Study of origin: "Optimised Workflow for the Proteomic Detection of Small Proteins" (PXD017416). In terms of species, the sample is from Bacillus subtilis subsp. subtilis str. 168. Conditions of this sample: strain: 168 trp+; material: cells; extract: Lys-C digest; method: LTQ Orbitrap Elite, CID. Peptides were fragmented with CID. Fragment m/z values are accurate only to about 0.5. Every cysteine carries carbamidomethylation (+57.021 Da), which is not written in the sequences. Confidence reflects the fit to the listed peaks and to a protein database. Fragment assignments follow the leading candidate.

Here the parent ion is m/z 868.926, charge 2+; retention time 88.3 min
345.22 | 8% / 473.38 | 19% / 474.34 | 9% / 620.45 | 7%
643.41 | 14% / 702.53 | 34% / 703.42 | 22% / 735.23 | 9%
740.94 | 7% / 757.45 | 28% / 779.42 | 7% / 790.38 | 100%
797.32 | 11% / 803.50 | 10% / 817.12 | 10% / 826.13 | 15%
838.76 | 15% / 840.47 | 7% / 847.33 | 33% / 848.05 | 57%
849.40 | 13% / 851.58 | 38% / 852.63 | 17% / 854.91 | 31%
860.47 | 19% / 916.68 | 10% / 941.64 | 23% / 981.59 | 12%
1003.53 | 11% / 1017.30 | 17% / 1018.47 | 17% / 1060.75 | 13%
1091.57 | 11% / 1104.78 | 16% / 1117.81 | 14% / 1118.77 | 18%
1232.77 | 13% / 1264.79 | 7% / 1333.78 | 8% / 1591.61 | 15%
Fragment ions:
702.53	y6+
916.68	y8+
1003.53	y9+
1060.75	y10+
1117.81	y11+
790.38	y16++
620.45	b6+
1264.79	b13+
803.50	b9-H2O+
1118.77	b12-H2O+
473.38	y4+ or b5-H2O+
Best match: (+43.01)-DGFGAEGGSTITQQVVK [medium]
Neutral mass: 1735.837 Da